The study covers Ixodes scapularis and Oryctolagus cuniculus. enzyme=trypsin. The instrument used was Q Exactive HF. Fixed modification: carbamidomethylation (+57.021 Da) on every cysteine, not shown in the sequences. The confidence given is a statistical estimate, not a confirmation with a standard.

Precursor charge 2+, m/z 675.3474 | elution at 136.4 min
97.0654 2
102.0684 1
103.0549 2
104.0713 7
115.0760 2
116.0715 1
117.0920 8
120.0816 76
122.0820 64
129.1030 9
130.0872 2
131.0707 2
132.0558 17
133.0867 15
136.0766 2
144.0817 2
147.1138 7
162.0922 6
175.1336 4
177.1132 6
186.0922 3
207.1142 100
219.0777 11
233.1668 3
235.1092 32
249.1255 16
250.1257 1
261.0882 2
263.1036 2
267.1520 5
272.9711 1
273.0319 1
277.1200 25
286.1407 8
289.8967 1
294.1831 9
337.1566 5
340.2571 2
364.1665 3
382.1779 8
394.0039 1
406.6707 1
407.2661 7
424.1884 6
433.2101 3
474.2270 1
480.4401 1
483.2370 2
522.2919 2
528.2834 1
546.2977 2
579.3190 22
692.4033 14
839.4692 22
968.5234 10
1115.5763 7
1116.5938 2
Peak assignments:
m/z 147.1138: y1 +K
m/z 294.1831: y2 +F
m/z 407.2661: y3 +I
m/z 522.2919: y4 +D
m/z 579.3190: y5 +G
m/z 692.4033: y6 +I
m/z 839.4692: y7 +F
m/z 968.5234: y8 +E
m/z 1115.5763: y9 +F
m/z 235.1092: b2 +SF
m/z 382.1779: b3 +F
m/z 129.1030: y1-18
m/z 130.0872: y1-17
m/z 364.1665: b3-18
m/z 207.1142: a2
m/z 249.1255: int FE-28
m/z 277.1200: int FE
m/z 286.1407: int IGD
m/z 424.1884: int FFE
m/z 433.2101: int FIGD
m/z 120.0816: imm(F)
Sequence: SFFEFIGDIFK
Chance of being right: 99%
Also possible: -
PTMs: none; Error: +7.3 ppm; Intensity explained: 67%; Bond coverage: 9 of 10; Precursor neutral mass: 1348.680 Da; Residues the ladder does not order: S1-F2